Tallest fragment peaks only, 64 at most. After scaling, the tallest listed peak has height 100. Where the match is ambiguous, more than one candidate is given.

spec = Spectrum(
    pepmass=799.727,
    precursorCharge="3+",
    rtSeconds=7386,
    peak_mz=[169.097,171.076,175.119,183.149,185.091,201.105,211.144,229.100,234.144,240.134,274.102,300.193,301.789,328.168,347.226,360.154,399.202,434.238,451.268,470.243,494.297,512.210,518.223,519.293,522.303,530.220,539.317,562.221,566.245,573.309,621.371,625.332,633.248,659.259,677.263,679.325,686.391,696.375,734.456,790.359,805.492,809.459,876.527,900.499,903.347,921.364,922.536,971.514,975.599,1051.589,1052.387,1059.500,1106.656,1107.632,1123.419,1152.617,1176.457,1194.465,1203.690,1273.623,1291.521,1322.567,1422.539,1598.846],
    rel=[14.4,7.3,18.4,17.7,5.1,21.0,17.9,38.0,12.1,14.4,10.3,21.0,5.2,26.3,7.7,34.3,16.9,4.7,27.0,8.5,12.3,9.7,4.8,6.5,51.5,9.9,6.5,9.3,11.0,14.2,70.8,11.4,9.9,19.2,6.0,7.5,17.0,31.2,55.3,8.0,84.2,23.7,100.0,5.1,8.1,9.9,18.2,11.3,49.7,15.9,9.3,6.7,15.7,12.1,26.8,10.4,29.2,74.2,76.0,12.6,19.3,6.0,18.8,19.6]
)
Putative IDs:
* TGDPFDGGSSMAAPMVAALVAYLR - 99%
Elemental formula: C105H165N27O33S2; Share of listed intensity explained: 67%; Measured neutral mass: 2396.159 Da
What each peak is: y8 = 876.527, y7 = 805.492, y11 = 1203.690, b13 = 1194.465, y5 = 621.371, y6 = 734.456, y4 = 522.303, y9 = 975.599, internal PM = 229.100, internal DPF = 360.154, b13-H2O = 1176.457, y3 = 451.268, b12 = 1123.419, internal PMV = 328.168, internal PM-CO = 201.105, b14 = 1291.521, y1 = 175.119, internal APMV = 399.202, internal AAP = 240.134, internal AP = 169.097, b3 = 274.102, b6 = 633.248, b10 = 921.364, b11 = 1052.387, internal PMVAA = 470.243, b10-H2O = 903.347, b5 = 518.223, y3-NH3 = 434.238

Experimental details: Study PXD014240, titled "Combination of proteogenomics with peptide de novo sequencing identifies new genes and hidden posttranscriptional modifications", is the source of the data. Sample origin: Sordaria macrospora. Experimental condition: strain: R19027 (wild type); genotype: wild type; genome: PRJNA391581; material: mycelium; time: 7 days; medium: BMM liquid medium; method: trypsin digestion, pH 8. Proteolysis was carried out with trypsin.